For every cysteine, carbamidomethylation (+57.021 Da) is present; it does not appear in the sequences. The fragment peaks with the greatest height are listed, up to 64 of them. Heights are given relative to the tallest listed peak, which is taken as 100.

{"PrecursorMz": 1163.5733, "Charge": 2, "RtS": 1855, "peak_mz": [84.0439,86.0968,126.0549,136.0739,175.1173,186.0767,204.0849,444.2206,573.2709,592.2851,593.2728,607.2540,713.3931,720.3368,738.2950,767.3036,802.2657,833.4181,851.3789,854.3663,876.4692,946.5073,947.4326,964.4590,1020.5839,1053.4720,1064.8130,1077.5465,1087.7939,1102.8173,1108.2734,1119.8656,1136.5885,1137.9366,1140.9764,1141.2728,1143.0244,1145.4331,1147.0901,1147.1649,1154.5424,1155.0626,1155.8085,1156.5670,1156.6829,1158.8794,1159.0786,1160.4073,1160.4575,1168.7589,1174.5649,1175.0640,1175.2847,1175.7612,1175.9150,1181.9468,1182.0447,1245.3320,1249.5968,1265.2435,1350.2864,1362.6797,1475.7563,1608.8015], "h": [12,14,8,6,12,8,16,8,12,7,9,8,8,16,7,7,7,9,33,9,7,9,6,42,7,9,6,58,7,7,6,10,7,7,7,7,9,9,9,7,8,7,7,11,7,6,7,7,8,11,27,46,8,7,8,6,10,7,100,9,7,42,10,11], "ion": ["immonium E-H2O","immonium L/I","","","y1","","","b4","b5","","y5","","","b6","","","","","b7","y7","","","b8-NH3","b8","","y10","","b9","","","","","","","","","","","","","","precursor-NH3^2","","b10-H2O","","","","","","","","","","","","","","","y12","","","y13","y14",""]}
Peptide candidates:
- LAMQEFMILPVGAANFSEAMR (99%)
Mods: none | Calculated mass: 2325.1320 Da | Mass error: +0.0 ppm | Cleavages seen: 10 of 20 | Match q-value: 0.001 | Precursor neutral mass: 2325.132 Da | Order not shown by the fragments: L1-Q4, P10-V11, G12-A14, N15-F16, S17-M20

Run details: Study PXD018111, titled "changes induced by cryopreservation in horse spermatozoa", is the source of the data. The sample comes from Equus caballus. Sample conditions: material: spermatozoa; method: UHPLC-Q-TOF MS/MS, positive mode. The peptides come from proteins digested with trypsin. Peptides were fragmented with CID.